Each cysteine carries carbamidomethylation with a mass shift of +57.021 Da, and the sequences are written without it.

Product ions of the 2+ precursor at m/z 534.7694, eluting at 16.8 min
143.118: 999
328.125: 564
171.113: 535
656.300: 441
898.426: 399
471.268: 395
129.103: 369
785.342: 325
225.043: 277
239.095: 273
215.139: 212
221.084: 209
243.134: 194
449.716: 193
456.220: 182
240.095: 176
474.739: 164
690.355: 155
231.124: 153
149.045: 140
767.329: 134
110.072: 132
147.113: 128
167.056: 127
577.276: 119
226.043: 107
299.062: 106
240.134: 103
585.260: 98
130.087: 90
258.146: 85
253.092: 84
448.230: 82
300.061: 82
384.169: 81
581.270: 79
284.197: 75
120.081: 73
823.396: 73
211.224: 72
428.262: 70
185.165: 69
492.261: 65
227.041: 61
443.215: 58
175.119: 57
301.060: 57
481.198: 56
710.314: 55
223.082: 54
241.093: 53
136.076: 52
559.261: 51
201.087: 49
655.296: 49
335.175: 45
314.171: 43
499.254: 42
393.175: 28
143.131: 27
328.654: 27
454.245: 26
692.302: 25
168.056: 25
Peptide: AVLEAEKHDG, 0.50; else AVIEAEKHDG, 0.50
I/L variants: identical fragment masses.
Measured neutral mass: 1067.524 Da
Annotation for the leading candidate: 328.125 [y3], 456.220 [y4], 585.260 [y5], 656.300 [y6], 328.654 [y6²⁺], 785.342 [y7], 393.175 [y7²⁺], 898.426 [y8], 449.716 [y8²⁺], 499.254 [y9²⁺], 171.113 [b2], 284.197 [b3], 767.329 [y7-H2O], 384.169 [y7-H2O²⁺], 143.118 [a2], 201.087 [int. EA], 215.139 [int. LE-CO], 240.134 [int. EK-H2O], 243.134 [int. LE], 253.092 [int. HD], 258.146 [int. EK], 314.171 [int. LEA], 443.215 [int. LEAE], 110.072 [immonium H]

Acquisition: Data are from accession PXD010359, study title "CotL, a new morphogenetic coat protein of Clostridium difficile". Source species: Clostridioides difficile 630. Recorded for this sample: strain: 630; material: spores; extract: total spore proteins, urea 8 M. The digest was prepared with trypsin. MS instrument: Q Exactive HF | fragmentation: HCD.